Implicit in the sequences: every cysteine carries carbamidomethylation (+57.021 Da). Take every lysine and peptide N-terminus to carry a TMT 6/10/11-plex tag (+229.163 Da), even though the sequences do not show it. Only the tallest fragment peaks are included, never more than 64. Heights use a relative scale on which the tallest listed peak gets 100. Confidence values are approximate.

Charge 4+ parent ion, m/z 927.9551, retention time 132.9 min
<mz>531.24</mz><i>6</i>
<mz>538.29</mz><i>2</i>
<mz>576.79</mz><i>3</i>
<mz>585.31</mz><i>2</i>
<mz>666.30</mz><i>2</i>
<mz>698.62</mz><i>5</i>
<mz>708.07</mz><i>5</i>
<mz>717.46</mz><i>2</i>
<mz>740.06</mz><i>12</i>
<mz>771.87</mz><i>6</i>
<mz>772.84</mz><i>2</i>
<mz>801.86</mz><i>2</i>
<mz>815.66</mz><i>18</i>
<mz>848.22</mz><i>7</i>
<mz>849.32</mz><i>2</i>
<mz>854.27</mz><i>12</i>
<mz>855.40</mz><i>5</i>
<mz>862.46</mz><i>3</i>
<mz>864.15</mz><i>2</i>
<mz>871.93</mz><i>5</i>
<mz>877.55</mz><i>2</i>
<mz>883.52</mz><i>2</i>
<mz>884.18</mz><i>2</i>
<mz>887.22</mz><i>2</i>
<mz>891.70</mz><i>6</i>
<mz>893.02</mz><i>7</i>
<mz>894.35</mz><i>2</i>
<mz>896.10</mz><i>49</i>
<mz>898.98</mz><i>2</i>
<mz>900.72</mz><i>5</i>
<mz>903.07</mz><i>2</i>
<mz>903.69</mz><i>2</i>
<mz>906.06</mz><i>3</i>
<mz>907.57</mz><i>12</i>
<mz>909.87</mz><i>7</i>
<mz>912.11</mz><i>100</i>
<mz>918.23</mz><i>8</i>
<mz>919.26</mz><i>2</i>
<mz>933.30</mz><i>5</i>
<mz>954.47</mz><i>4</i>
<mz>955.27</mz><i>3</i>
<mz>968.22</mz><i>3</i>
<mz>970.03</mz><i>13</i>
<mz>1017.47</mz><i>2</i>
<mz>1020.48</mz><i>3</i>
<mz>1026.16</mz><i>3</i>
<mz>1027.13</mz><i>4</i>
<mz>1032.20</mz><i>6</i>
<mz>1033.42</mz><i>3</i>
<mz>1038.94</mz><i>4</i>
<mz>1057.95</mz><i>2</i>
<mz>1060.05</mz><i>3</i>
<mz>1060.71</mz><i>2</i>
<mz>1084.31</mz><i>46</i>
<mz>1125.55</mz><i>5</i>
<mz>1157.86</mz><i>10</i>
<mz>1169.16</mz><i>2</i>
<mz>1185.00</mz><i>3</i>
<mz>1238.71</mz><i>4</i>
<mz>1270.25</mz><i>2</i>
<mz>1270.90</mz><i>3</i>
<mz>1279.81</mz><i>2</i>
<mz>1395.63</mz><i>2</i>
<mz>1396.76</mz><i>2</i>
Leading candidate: DADSTEFRPNAPVPLVIDM[Oxidation]PEHNPGNLGGTM[Oxidation]R (confidence 0.90)
Mods: oxidation on M19 and oxidation on M31
Elemental formula: C155[13C]4H251N44[15N]O53S2
Monoisotopic mass: 3707.7875 Da
Error: +1.0 ppm
Cleavages seen: 7 of 31
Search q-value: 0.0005
Taxon: Homo sapiens
Neutral mass: 3707.791 Da
Order not shown by the fragments: D1-D3, S4-E6, F7-V16, I17-D18, P20-H22, P24-R32
Assigned peaks: 918.23: y9, 1032.20: y10, 531.24: b3, 848.22: b6, 970.03: b16++, 1084.31: b18++, 1157.86: b19++, 849.32: b6 iso1, 919.26: y9 iso1

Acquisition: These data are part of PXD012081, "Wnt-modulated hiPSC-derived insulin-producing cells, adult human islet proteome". The sample originates from Homo sapiens. Experimental condition: run type: fraction series; material: hiPSC-derived pancreatic endocrine cells and adult pancreatic islets (mixed in TMT pool); extract: basic pH reversed-phase peptide fraction. The protease used was trypsin. Fragmentation by CID; spectra measured on Orbitrap Fusion. Low-resolution MS/MS; allow 0.5 m/z on fragment masses.